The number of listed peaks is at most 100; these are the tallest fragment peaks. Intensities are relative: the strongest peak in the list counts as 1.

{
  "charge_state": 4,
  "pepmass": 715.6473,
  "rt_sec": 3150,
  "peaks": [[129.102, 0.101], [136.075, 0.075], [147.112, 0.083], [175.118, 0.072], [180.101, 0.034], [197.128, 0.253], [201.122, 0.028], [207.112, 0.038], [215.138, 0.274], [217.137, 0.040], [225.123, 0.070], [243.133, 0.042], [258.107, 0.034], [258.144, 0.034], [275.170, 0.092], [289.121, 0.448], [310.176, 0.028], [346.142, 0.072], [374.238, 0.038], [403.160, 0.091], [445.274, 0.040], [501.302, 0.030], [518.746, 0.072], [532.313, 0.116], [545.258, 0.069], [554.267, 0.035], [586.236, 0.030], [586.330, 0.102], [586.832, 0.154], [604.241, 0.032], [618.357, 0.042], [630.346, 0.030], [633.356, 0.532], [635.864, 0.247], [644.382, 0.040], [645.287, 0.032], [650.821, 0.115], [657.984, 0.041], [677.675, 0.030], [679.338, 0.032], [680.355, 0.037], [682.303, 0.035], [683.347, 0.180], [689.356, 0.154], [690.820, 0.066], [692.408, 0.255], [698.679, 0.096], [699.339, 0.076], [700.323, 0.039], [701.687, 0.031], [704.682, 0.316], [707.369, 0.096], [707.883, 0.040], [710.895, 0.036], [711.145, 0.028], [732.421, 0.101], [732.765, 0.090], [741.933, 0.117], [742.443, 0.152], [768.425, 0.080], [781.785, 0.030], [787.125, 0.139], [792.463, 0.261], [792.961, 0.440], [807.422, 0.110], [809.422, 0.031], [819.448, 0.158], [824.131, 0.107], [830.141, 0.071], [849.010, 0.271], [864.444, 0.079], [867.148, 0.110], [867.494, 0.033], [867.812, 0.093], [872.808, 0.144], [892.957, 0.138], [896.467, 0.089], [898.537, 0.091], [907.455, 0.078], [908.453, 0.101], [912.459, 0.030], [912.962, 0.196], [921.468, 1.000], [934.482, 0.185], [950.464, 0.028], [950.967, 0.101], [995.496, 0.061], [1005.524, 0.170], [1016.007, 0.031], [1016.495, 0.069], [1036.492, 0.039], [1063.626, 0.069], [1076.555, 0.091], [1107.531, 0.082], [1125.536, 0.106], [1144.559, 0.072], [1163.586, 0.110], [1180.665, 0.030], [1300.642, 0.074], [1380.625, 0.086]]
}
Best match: EIEQYASNKVITVLVGNKIDLAERR isolated at M+1 [probable, 90%]
Chemical formula: C125H212N36O40 | Bonds covered: 12 of 24 | Protein match: Ras-related protein Rab-30 (RAB30, Q15771) | Location: 106-130 | Species: Homo sapiens | Residues the ladder does not order: E1-I2, E3-Q4, A6-K9, G16-D20, L21-R24
Peak labels: [(792.96, "y(14)²⁺ M+1"), (215.14, "a(2)"), (849.01, "y(15)²⁺"), (792.46, "y(14)²⁺"), (692.41, "y(12)²⁺"), (635.86, "y(11)²⁺"), (586.83, "y(10)²⁺ M+1"), (872.81, "y(23)³⁺"), (787.13, "y(21)³⁺"), (741.93, "y(13)²⁺"), (586.33, "y(10)²⁺"), (898.54, "y(16)²⁺"), (732.77, "y(20)³⁺"), (136.08, "imm(Y)"), (175.12, "y(1)"), (1144.56, "b(10)-H2O"), (225.12, "b(2)-H2O"), (243.13, "b(2)"), (644.38, "y(5)"), (710.90, "precursor-H2O⁴⁺"), (645.29, "b(5)-H2O"), (711.15, "precursor-NH3⁴⁺")]

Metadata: Organism: Homo sapiens. Proteins were proteolysed with trypsin. Fragmented by HCD.